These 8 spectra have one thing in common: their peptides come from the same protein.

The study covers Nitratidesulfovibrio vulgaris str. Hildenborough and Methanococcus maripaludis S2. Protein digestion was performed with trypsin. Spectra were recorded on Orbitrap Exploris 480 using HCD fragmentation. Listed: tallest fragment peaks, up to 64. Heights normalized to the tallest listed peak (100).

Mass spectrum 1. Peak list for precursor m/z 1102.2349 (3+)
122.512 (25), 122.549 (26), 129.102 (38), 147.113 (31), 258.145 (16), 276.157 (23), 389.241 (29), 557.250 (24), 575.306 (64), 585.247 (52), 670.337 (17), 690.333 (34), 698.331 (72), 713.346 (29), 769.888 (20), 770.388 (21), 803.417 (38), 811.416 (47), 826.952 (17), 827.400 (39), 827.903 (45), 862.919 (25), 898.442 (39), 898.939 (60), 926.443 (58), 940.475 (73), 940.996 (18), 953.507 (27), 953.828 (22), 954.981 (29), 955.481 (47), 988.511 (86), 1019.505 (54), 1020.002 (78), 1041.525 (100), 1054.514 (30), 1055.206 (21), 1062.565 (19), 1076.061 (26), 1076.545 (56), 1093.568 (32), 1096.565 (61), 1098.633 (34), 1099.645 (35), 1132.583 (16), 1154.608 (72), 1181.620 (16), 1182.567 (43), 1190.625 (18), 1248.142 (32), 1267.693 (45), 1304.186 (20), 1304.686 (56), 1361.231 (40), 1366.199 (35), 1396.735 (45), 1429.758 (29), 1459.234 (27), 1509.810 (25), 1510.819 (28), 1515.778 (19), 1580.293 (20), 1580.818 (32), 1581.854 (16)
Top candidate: AASSMHLLDQQKDLDAALEILTHLDGELEK
Confidence: 99%
Other contenders: none
Peak annotations: y1-18 129.102, y1 147.113, y2-18 258.145, y2 276.157, y3 389.241, a6 557.250, y5 575.306, b6 585.247, a7 670.337, y6 690.333, b7 698.331, b13(2+) 713.346, b14(2+) 769.888, b14(2+) 13C 770.388, y7 803.417, b8 811.416, b15(2+) 827.400, b15(2+) 13C 827.903, b16(2+) 862.919, b17(2+) 898.442, b17(2+) 13C 898.939, b9 926.443, y8 940.475, b18(2+) 954.981, b18(2+) 13C 955.481, b19(2+) 1019.505, b19(2+) 13C 1020.002, y9 1041.525, p-17(3+) 1096.565, b21(2+) 1132.583, y10 1154.608, y21-17(2+) 1181.620, b11 1182.567, y11 1267.693, y23(2+) 1304.186, y23(2+) 13C 1304.686, y12 1396.735, y13 1509.810, y13 13C 1510.819

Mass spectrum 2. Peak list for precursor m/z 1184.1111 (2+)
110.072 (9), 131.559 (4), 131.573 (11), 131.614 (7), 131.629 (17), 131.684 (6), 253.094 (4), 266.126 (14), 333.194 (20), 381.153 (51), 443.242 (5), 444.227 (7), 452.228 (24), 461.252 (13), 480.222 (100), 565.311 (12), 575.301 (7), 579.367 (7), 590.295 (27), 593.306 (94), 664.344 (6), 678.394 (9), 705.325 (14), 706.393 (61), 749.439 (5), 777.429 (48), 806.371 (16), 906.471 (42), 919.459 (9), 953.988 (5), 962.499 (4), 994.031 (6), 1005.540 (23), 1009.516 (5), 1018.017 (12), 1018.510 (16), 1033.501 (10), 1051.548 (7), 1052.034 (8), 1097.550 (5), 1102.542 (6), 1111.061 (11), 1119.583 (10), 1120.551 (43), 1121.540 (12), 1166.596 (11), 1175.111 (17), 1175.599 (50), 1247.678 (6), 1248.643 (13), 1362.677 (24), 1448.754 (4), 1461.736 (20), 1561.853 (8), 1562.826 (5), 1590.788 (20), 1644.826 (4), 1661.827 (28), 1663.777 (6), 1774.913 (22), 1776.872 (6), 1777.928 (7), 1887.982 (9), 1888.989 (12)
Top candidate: AGHDVILAEVNKSNLTDEQWK
Confidence: 99%
Other contenders: none
Peak annotations: imm H 110.072, int. HD 253.094, b3 266.126, y2 333.194, b4 381.153, y3-18 443.242, y3-17 444.227, a5 452.228, y3 461.252, b5 480.222, a6 565.311, b6-18 575.301, y4 590.295, b6 593.306, a7 678.394, y5 705.325, b7 706.393, a8 749.439, b8 777.429, y6 806.371, b9 906.471, y7 919.459, b18(2+) 953.988, y17(2+) 994.031, b10 1005.540, b19(2+) 1018.017, b19(2+) 13C 1018.510, y8 1033.501, y18(2+) 1051.548, b20(2+) 1111.061, b11 1119.583, p-18(2+) 1175.111, p-17(2+) 1175.599, b12 1247.678, y10 1248.643, y11 1362.677, b14 1448.754, y12 1461.736, b15 1561.853, y13 1590.788, y14 1661.827, y15 1774.913, b17 1777.928, y16 1887.982, y16 13C 1888.989

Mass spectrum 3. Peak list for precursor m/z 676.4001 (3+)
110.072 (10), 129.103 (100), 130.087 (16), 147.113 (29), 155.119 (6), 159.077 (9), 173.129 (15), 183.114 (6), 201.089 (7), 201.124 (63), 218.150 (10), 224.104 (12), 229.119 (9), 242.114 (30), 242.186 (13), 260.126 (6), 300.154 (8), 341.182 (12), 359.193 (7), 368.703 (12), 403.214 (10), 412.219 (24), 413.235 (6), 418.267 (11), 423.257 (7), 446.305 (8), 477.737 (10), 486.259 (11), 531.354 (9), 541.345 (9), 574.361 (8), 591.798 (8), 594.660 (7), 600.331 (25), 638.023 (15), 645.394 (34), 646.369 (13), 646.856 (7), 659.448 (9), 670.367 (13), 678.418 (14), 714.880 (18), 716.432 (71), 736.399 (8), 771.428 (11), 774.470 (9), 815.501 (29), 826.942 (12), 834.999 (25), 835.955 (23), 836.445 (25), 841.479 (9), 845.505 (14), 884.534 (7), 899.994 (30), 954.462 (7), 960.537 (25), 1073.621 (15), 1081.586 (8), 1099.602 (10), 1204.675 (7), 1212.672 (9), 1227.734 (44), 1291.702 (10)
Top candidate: ASTVAEIKPTTLVAAQSLVK
Confidence: 99%
Other contenders: none
Peak annotations: y1-18 129.103, y1-17 130.087, y1 147.113, b2 159.077, b3-18 242.114, b3 260.126, int. VAE 300.154, b4-18 341.182, b4 359.193, b5-18 412.219, y5 574.361, y6 645.394, y13(2+) 678.418, y7 716.432, y8 815.501, y16(2+) 834.999, y17(2+) 884.534, b11-18 1081.586, b11 1099.602, y12 1227.734
Further peaks fit a co-eluting peptide: DIKELHSMLDADKLSLAK [z=3] - y2 218.150, b2 229.119, y4 418.267, b4 486.259, y5 531.354, y6 659.448, b6 736.399, y7 774.470, y8 845.505, y9 960.537, y10 1073.621, y12 1291.702

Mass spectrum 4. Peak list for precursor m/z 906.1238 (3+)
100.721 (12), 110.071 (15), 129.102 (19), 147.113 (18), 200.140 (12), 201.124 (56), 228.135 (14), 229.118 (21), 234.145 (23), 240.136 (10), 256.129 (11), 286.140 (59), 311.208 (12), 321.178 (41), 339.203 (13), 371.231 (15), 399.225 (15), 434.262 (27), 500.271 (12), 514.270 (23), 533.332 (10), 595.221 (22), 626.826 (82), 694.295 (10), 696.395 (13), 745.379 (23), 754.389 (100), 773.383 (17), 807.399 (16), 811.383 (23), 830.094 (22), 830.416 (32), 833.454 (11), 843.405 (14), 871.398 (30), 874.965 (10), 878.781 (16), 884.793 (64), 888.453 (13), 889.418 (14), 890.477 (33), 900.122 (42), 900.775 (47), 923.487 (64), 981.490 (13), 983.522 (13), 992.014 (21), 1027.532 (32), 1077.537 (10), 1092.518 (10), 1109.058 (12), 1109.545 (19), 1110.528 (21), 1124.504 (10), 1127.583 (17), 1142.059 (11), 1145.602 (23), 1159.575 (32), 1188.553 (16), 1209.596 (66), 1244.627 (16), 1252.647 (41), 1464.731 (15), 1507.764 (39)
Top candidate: DIGITSM[+15.9949]HPAAVPGTPQHGHYVISSK
Confidence: 99%
Other contenders: none
Peak annotations: imm H 110.071, y1-18 129.102, y1 147.113, a2 201.124, b2 229.118, y2 234.145, int. PAA 240.136, int. PGT 256.129, b3 286.140, y3 321.178, int. PAAV 339.203, a4 371.231, b4 399.225, y4 434.262, b5 500.271, y9(2+) 514.270, y5 533.332, y11(2+) 626.826, y6 696.395, y14-18(2+) 745.379, y14(2+) 754.389, b8-64 807.399, y7 833.454, a8 843.405, b8 871.398, y17(2+) 874.965, p-64(3+) 884.793, y8 890.477, p-18(3+) 900.122, y18(2+) 923.487, y19(2+) 992.014, y9 1027.532, b21(2+) 1092.518, y21(2+) 1109.058, b11 1110.528, b22(2+) 1142.059, b12-64 1145.602, y22(2+) 1159.575, b12 1209.596, y24(2+) 1244.627, y11 1252.647, b15 1464.731, y14 1507.764

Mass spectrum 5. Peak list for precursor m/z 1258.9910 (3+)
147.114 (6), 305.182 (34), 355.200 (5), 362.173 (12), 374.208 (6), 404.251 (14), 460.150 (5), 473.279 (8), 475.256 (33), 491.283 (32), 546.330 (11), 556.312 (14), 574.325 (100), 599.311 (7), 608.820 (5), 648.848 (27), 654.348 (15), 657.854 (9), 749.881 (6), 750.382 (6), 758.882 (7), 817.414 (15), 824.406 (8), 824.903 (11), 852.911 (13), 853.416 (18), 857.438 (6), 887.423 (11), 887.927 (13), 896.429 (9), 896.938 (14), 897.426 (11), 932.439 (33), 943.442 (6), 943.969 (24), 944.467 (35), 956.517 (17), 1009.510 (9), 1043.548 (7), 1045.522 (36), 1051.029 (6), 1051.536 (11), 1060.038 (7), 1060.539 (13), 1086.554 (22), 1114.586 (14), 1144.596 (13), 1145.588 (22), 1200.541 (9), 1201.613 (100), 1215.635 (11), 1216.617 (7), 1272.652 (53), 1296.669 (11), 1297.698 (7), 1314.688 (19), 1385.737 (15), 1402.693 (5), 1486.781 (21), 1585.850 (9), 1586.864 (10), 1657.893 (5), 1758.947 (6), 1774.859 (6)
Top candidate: TPYLVPADVSATVSDMGSLLTAVTLAGVLDYYSVGTK
Confidence: 99%
Other contenders: none
Peak annotations: y1 147.114, y3 305.182, b3 362.173, int. PYL 374.208, y4 404.251, y5-18 473.279, b4 475.256, y5 491.283, a5 546.330, b5-18 556.312, b5 574.325, y6 654.348, y7 817.414, b8 857.438, y8 932.439, b9 956.517, b10 1043.548, y9 1045.522, b11 1114.586, y10 1144.596, y11 1201.613, b12 1215.635, y12 1272.652, b13 1314.688, y13 1385.737, y14 1486.781, y15 1585.850, y15 13C 1586.864

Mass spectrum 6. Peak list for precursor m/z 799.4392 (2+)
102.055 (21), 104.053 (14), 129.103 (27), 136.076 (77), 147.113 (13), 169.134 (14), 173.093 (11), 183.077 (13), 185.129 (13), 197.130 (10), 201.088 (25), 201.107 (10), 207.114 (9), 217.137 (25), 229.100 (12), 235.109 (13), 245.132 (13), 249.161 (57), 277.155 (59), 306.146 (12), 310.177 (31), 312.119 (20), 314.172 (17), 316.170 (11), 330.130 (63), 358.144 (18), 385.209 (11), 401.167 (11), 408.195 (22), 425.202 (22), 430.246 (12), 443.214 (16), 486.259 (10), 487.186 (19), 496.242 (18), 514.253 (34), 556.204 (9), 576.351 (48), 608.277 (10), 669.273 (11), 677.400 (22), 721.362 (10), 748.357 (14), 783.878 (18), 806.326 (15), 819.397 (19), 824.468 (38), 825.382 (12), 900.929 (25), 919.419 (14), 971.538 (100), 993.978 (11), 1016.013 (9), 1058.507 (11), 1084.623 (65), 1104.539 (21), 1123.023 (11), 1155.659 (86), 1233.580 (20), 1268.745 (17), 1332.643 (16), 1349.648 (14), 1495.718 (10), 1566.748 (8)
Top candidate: EAEIAIFFTPFGKK
Confidence: 99%
Other contenders: none
Peak annotations: a1 102.055, y1-18 129.103, y1 147.113, a2 173.093, b2-18 183.077, int. IA 185.129, b2 201.088, b3-18 312.119, int. AEI 314.172, b3 330.130, int. AEIA 385.209, b4-18 425.202, int. PFGK 430.246, b4 443.214, a5 486.259, b5-18 496.242, b5 514.253, y5 576.351, y6 677.400, y7 824.468, y8 971.538, y9 1084.623, y10 1155.659, y11 1268.745
Further peaks fit a co-eluting peptide: LYMIAEPMEESVYAAYVEGKLHDEDYK [z=4] - b2 277.155, y2 310.177, b3 408.195, y5 669.273, b6 721.362, y7 919.419, y9 1104.539, y10 1233.580, y11 1332.643, y12 1495.718, y13 1566.748

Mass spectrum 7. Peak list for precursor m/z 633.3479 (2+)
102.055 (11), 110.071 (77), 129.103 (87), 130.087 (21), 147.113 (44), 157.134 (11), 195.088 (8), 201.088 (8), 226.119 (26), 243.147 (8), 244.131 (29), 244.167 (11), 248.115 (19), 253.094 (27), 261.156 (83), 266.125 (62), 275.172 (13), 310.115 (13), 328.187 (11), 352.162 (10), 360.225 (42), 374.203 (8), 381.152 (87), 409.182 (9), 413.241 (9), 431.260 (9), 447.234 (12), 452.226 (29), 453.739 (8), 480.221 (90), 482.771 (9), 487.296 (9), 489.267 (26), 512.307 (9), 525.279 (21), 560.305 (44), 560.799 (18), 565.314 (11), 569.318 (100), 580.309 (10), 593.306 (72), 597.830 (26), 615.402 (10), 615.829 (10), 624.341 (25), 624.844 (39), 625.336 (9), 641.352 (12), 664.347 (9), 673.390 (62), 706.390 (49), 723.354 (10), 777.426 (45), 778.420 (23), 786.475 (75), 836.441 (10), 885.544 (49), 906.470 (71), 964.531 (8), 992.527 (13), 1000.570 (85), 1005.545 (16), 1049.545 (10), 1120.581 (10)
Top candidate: AGHDVILAEVNK
Confidence: 99%
Other contenders: none
Peak annotations: imm E 102.055, imm H 110.071, y1-18 129.103, y1-17 130.087, y1 147.113, int. GH 195.088, int. AE 201.088, y2-18 243.147, y2-17 244.131, b3-18 248.115, int. HD 253.094, y2 261.156, b3 266.125, int. GHD 310.115, int. DVI 328.187, int. HDV 352.162, y3 360.225, b4 381.152, int. GHDV 409.182, int. LAEV 413.241, a5 452.226, b9(2+) 453.739, b5 480.221, y4 489.267, y5 560.305, y10-17(2+) 560.799, a6 565.314, y10(2+) 569.318, b6 593.306, y11(2+) 597.830, p-18(2+) 624.341, p-18(2+) 13C 624.844, y6 673.390, b7 706.390, b8 777.426, y7 786.475, y8 885.544, b9 906.470, y9 1000.570, b10 1005.545

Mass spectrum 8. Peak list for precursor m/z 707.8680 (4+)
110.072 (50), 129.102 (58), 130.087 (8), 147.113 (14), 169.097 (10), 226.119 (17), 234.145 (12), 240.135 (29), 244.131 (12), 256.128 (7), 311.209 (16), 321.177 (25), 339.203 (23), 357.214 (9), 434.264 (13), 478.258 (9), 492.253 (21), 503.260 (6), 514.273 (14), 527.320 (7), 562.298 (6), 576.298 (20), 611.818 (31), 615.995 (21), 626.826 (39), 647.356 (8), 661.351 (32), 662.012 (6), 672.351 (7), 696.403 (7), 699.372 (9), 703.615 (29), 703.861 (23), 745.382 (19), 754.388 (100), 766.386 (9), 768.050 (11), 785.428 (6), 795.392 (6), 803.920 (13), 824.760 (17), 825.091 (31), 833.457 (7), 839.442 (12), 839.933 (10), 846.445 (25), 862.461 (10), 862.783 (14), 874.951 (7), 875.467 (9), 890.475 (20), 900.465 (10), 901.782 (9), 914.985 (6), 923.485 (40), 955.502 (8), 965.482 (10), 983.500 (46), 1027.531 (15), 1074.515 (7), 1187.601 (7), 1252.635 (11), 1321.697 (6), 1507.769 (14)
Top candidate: KDIGITSMHPAAVPGTPQHGHYVISSK
Confidence: 99%
Other contenders: none
Peak annotations: imm H 110.072, y1-18 129.102, y1-17 130.087, y1 147.113, int. PA 169.097, b2-18 226.119, y2 234.145, int. PAA 240.135, b2 244.131, int. PGT 256.128, y3 321.177, b3-18 339.203, b3 357.214, y4 434.264, b9(2+) 492.253, y14(3+) 503.260, y9(2+) 514.273, b5 527.320, b11(2+) 576.298, b12(2+) 611.818, y18(3+) 615.995, y11(2+) 626.826, b13(2+) 661.351, y6 696.403, p-17(4+) 703.615, p-17(4+) 13C 703.861, y14-18(2+) 745.382, y14(2+) 754.388, y22(3+) 768.050, y15(2+) 803.920, y24(3+) 824.760, y24(3+) 13C 825.091, y7 833.457, y16(2+) 839.442, b8 846.445, y25(3+) 862.461, y17(2+) 874.951, y8 890.475, y18(2+) 923.485, a9 955.502, b9-18 965.482, b9 983.500, y9 1027.531, y11 1252.635, b13 1321.697, y14 1507.769

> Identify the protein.
H(2)-forming methylenetetrahydromethanopterin dehydrogenase related protein (hmdII, Q6LWJ3, Methanococcus maripaludis).

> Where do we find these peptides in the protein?
AGHDVILAEVNK (42-53), AGHDVILAEVNKSNLTDEQWK (42-62), EAEIAIFFTPFGKK (81-94), KDIGITSMHPAAVPGTPQHGHYVISSK (136-162), DIGITSMHPAAVPGTPQHGHYVISSK (137-162), TPYLVPADVSATVSDMGSLLTAVTLAGVLDYYSVGTK (188-224), AASSMHLLDQQKDLDAALEILTHLDGELEK (268-297), ASTVAEIKPTTLVAAQSLVK (298-317).

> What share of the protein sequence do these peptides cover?
44% of the protein: 149 of 341 residues.